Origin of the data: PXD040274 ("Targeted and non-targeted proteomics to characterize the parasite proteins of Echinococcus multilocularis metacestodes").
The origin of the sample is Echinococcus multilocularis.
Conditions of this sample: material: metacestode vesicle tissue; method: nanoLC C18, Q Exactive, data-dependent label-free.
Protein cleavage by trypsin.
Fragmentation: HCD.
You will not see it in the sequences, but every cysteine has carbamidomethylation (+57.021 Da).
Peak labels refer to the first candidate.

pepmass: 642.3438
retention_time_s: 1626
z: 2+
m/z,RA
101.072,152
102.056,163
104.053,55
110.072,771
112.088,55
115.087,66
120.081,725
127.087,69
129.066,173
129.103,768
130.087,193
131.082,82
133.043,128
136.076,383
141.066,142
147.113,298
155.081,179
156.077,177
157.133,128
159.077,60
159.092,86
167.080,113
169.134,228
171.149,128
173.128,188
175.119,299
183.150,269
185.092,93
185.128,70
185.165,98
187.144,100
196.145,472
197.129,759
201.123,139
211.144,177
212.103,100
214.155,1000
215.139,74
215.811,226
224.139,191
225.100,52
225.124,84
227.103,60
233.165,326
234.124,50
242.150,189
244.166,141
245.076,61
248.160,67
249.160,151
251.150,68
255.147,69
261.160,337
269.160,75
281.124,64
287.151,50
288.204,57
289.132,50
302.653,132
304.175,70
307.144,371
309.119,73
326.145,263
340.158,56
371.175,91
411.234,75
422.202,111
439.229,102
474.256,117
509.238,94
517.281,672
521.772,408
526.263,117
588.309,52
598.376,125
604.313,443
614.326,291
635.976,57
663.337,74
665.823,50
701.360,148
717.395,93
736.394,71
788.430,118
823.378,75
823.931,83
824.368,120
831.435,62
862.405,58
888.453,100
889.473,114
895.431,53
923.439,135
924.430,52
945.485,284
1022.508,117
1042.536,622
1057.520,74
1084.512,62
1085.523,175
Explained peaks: 147.113 y1 +K | 307.144 y2 +C | 517.281 y4 +PL | 604.313 y5 +S | 717.395 y6 +I | 831.435 y7 +N | 888.453 y8 +G | 945.485 y9 +G | 1042.536 y10 +P | 521.772 y10^2 | 242.150 b2 +QL | 129.103 y1-H2O | 130.087 y1-NH3 | 289.132 y2-H2O | 224.139 b2-H2O | 225.124 b2-NH3 | 101.072 a1 | 214.155 a2 | 212.103 internal PGG | 326.145 internal PGGN | 371.175 internal PLC | 439.229 internal PGGNI | 526.263 internal PGGNIS | 133.043 immonium C(cam)
Candidate: QLPGGNISPLCK
Confidence: 99%
Modifications: only the fixed ones | Elemental formula: C55H94N16O17S | Precursor error: +2.1 ppm | Bonds covered: 9 of 11 | Source protein: Myoferlin (EmuJ_000825200, A0A068YBK7) | Position in protein: 199-210